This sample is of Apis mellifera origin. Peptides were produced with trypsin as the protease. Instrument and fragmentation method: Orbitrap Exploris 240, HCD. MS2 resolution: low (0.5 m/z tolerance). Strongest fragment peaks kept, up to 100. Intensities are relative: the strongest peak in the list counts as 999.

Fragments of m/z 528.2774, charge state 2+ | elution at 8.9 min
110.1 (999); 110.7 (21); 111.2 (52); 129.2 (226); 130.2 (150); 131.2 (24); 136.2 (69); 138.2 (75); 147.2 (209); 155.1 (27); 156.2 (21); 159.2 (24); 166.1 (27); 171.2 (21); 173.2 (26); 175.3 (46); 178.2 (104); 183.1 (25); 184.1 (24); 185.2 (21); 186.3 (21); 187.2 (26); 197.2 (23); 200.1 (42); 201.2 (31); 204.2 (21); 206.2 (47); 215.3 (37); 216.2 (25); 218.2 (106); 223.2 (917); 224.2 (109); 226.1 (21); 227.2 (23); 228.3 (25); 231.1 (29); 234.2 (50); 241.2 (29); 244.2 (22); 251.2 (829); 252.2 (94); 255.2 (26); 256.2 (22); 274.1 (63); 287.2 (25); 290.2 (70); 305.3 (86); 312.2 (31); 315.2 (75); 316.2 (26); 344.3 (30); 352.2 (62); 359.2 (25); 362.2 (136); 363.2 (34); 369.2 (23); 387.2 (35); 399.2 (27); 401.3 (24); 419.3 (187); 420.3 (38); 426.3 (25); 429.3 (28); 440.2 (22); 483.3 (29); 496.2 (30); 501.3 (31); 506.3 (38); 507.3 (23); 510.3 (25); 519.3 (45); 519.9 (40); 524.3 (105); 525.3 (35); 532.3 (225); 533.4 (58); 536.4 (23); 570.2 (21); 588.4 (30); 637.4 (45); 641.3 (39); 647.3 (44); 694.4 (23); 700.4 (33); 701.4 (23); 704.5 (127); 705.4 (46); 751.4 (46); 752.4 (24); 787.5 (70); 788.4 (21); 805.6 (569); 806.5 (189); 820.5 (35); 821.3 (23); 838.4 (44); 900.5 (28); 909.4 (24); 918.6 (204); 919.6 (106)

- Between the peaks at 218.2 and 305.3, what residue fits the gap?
  Gap of 87.1 observed, consistent with residue mass 87.0 for serine (S).

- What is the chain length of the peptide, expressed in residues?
  It contains 11 residues.

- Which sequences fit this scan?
  HLTGDLGGSAK (confident)

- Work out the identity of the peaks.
  129.2	y1-H2O
147.2	y1
218.2	y2
223.2	a2
251.2	b2
287.2	y3-H2O
305.3	y3
352.2	b3
362.2	y4
363.2	y4 M+1
401.3	y5-H2O
419.3	y5
420.3	y5 M+1
506.3	b5-H2O
524.3	b5
525.3	b5 M+1
532.3	y6
533.4	y6 M+1
637.4	b6
647.3	y7
694.4	b7
704.5	y8
705.4	y8 M+1
751.4	b8
752.4	b8 M+1
787.5	y9-H2O
805.6	y9
806.5	y9 M+1
820.5	b9-H2O
821.3	b9-H2O M+1
838.4	b9
900.5	y10-H2O
909.4	b10
918.6	y10
919.6	y10 M+1